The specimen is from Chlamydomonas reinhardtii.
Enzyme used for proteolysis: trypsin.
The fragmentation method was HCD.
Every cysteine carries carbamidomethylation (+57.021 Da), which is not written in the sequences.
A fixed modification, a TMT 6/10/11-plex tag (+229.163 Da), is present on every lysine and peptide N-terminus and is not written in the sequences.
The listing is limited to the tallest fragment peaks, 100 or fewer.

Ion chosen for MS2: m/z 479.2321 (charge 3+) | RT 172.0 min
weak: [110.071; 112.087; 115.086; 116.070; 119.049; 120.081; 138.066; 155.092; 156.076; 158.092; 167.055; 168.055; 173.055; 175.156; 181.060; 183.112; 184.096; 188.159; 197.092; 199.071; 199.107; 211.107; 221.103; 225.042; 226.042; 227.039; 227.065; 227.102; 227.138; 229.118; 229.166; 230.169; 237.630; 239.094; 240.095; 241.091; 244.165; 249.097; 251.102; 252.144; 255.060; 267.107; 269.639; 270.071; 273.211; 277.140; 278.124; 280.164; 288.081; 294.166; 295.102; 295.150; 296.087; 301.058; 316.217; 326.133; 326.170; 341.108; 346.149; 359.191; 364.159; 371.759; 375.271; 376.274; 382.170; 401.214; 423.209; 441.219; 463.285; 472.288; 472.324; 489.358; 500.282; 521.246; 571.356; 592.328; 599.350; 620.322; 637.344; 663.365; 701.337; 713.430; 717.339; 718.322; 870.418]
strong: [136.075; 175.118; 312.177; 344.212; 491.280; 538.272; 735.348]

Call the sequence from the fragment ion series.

Neutral precursor mass: 1434.674 Da, from m/z 479.2321 at charge 3+.

The y series is read from the C-terminus and starts from water plus a proton (19.018):
y1 175.118: +156.100 = R
y2 312.177: +137.059 = H
y3 441.219: +129.042 = E
y4 538.272: +97.053 = P
y5 701.337: +163.065 = Y
Final y -> MH+: 734.34 = residues left unassigned

b series, N-terminal residue first, counted from a proton (1.007):
b1 344.212: +343.205 = N with the terminal +229.16
b2 491.280: +147.068 = F
b3 620.322: +129.042 = E
b4 735.348: +115.026 = D

Answer: the peptide is NFEDYPEHR, with calculated mass 1434.673 Da.

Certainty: very strong
Peak assignments: 136.075 -> immonium Y | 735.348 -> b4 | 538.272 -> y4 | 175.118 -> y1 | 312.177 -> y2 | 344.212 -> b1 | 491.280 -> b2 | 230.169 -> whole tag | 110.071 -> immonium H | 620.322 -> b3 | 120.081 -> immonium F | 463.285 -> a2 | 441.219 -> y3 | 269.639 -> y4²⁺ | 295.150 -> y2-NH3 | 158.092 -> y1-NH3 | 592.328 -> a3 | 316.217 -> a1 | 294.166 -> y2-H2O | 701.337 -> y5 | 267.107 -> internal EH | 199.107 -> internal PE-CO | 112.087 -> immonium R-NH3 | 423.209 -> y3-H2O | 249.097 -> internal EH-H2O | 521.246 -> y4-NH3 | 718.322 -> b4-NH3 | 717.339 -> b4-H2O | 364.159 -> internal PEH | 227.102 -> internal PE | 346.149 -> internal PEH-H2O